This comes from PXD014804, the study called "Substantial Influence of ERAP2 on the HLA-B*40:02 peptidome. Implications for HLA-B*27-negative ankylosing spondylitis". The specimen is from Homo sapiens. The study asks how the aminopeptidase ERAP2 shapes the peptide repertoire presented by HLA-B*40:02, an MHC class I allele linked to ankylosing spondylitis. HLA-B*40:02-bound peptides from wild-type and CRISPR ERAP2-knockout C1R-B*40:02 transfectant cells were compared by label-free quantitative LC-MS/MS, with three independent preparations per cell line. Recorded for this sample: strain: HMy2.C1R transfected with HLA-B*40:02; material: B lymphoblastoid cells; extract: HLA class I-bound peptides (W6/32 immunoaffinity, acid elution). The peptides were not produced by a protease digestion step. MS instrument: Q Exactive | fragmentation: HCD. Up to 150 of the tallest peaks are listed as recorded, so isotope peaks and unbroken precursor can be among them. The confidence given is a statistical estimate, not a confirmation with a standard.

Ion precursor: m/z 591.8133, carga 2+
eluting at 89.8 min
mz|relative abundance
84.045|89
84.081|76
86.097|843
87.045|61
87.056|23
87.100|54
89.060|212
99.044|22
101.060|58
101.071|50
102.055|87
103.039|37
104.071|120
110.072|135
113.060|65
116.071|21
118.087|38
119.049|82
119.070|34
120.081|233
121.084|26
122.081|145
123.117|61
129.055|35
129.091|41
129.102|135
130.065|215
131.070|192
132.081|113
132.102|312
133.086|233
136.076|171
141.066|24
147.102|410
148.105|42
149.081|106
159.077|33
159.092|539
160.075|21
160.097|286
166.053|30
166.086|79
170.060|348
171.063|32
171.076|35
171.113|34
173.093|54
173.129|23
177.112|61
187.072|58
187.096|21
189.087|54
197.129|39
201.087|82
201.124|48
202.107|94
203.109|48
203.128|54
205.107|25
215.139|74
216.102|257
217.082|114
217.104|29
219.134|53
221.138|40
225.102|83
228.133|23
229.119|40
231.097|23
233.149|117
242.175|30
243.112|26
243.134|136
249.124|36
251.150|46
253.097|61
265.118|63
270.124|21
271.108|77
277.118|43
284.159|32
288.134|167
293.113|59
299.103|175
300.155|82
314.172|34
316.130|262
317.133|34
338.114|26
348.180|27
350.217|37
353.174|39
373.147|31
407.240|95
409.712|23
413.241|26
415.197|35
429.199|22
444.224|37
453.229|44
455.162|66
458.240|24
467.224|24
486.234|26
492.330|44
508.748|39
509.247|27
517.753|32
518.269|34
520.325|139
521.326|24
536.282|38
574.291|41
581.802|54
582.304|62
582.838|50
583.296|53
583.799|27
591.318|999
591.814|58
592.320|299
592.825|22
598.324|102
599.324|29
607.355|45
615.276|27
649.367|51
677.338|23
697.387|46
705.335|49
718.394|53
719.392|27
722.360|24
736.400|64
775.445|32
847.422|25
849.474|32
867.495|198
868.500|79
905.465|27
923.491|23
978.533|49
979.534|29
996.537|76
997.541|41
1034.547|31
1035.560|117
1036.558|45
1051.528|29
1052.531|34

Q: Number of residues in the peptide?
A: It has 10 residues.

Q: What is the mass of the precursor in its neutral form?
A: Result 1181.612 Da; calc: (m/z − 1.00728) × 2.

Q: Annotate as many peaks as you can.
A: {"84.045": "imm E-18", "86.097": "imm L/I", "87.100": "imm L/I+i", "102.055": "imm E", "110.072": "imm H", "132.102": "y1", "159.092": "imm W", "243.134": "y2-18", "288.134": "a2", "300.155": "internal EGL", "316.130": "b2", "317.133": "b2+i", "348.180": "y3", "350.217": "internal LVH", "373.147": "b3", "407.240": "internal GLVH", "458.240": "a4", "467.224": "internal HISE", "486.234": "b4", "583.296": "precursor-17(2+)", "583.799": "precursor-17(2+)+i", "591.814": "precursor(2+)", "598.324": "y5", "599.324": "y5+i", "697.387": "y6", "722.360": "b6", "867.495": "y8", "868.500": "y8+i", "978.533": "y9-18", "979.534": "y9-18+i", "996.537": "y9", "997.541": "y9+i", "1051.528": "b9", "1052.531": "b9+i"}

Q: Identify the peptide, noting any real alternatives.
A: WEGLVHISEL [high, 99%]

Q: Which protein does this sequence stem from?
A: ATP-dependent RNA helicase DHX8 (DHX8, Q14562), residues 291 to 300.

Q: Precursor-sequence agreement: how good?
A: The expected m/z is 591.8113, making the error +3.4 ppm.

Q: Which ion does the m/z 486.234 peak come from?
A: The ion b4 gives the peak at m/z 486.234; it corresponds to the first 4 residues (WEGL), charge 1+.

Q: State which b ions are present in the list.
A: b2, b3, b4, b6 and b9.